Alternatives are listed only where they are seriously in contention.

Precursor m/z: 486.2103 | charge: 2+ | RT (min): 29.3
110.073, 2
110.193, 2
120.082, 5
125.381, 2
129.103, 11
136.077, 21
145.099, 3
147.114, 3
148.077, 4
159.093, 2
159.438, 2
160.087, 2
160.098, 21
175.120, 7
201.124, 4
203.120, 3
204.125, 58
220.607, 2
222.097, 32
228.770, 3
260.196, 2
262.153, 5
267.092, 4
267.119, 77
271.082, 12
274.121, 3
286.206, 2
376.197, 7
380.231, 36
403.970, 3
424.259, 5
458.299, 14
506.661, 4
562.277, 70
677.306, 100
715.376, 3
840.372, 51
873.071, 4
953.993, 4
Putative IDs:
- MYDWNSR (0.99)
Modifications: none; Elemental formula: C42H58N12O13S; Mass error: +9.6 ppm; Species: Homo sapiens; Measured neutral mass: 970.406 Da
Fragment annotation: 136.08 -> immonium Y; 159.09 -> immonium W; 175.12 -> y1; 262.15 -> y2; 267.12 -> a2; 376.20 -> y3; 562.28 -> y4; 677.31 -> y5; 840.37 -> y6

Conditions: The origin of the sample is Homo sapiens. The fragments were produced by HCD.